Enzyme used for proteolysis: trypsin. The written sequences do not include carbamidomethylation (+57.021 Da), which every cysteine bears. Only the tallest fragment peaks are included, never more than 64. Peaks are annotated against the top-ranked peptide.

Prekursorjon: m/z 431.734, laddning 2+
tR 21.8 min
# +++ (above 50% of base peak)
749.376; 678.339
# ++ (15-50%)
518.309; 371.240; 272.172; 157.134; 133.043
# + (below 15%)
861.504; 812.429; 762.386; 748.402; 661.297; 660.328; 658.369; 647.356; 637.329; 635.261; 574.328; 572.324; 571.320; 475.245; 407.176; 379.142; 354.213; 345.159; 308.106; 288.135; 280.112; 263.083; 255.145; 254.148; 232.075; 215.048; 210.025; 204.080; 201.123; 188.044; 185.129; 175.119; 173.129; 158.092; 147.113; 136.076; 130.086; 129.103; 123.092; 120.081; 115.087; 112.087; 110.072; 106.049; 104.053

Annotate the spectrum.
  175.12 y1 +R
  272.17 y2 +P
  371.24 y3 +V
  518.31 y4 +F
  678.34 y5 +C
  749.38 y6 +A
  185.13 b2 +IA
  345.16 b3 +C
  158.09 y1-NH3
  255.15 y2-NH3
  354.21 y3-NH3
  157.13 a2
  204.08 int AC-CO
  232.08 int AC
  280.11 int CF-CO
  308.11 int CF
  379.14 int ACF
  407.18 int CFV
  112.09 immonium R-NH3
  120.08 immonium F
  133.04 immonium C(cam)

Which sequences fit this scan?
- IACFVPR, near certain, 99%

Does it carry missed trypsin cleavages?
No missed cleavages.

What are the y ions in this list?
y1, y2, y3, y4, y5 and y6.